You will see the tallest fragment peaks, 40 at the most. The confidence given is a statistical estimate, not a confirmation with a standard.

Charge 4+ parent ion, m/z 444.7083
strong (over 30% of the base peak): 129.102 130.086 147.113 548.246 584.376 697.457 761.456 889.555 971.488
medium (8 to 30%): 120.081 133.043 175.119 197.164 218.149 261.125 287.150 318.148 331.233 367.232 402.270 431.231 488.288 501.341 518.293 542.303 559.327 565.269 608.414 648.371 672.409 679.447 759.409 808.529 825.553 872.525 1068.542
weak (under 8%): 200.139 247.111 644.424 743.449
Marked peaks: y1 +R at 175.119 | y6 at 759.409 | y8 +PD at 971.488 | y9 +P at 1068.542 | b4 at 548.246 | b2-NH3 at 287.150 | imm(F) at 120.081 | imm(C(cam)) at 133.043
Call: FREDC[+57.0215]PPDREELGR (prob. 90%)
Modified residues: carbamidomethylation on C5 | Calculated monoisotopic mass: 1774.8057 Da | Precursor mass error: -0.9 ppm | Cleavages seen: 5 of 13

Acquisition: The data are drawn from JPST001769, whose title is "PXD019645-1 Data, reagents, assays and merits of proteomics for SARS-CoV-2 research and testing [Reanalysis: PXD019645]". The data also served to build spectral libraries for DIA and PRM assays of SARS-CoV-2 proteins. The proteins were cleaved with trypsin. The mass spectrometer was Orbitrap Fusion Lumos.